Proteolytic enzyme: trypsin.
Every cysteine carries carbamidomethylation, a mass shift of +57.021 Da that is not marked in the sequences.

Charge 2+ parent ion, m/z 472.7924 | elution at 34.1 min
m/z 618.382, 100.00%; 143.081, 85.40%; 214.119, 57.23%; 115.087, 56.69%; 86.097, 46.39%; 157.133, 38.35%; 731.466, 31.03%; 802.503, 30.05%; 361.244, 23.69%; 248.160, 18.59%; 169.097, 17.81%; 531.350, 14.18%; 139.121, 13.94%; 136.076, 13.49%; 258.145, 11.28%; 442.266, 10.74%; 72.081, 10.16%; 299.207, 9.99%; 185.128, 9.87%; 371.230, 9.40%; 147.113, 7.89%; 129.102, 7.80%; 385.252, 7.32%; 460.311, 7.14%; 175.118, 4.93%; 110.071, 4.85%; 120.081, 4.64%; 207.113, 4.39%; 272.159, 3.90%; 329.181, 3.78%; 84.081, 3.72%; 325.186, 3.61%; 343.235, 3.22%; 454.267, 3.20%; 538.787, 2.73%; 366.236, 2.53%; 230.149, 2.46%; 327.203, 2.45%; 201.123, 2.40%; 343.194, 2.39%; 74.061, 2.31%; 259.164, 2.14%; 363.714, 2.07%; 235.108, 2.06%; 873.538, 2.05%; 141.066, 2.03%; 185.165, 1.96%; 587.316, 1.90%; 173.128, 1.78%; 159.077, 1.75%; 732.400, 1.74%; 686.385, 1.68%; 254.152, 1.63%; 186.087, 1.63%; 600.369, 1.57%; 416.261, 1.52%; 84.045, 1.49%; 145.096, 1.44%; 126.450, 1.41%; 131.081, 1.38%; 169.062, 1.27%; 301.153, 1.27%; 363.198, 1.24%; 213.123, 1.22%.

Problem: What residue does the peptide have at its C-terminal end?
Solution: K = lysine.

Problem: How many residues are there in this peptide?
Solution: A total of 10 residues.

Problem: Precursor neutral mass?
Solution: 943.570 Da, calculated as (m/z − 1.00728) × 2.

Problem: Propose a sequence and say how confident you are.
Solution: {"AAAISAVLTK": "very high, 99%"}

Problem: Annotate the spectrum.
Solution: imm V 72.081, imm T 74.061, imm K-NH3 84.081, imm L/I 86.097, a_2 115.087, y_1-H2O 129.102, int SA-CO 131.081, int SA-H2O 141.066, b_2 143.081, y_1 147.113, int AI-CO 157.133, int SA 159.077, int IS-CO 173.128, int AI 185.128, int IS 201.123, b_3 214.119, y_2-H2O 230.149, y_2 248.160, int AIS-H2O 254.152, int SAV 258.145, int AIS 272.159, a_4 299.207, b_4 327.203, y_3-H2O 343.235, y_3 361.244, y_7++ 366.236, int ISAV 371.230, y_4 460.311, y_5 531.350, y_6-H2O 600.369, y_6 618.382, y_7 731.466, y_8 802.503, y_9 873.538

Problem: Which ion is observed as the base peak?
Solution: That's y_6 at m/z 618.382, in other words the last 6 residues (SAVLTK), charge 1+.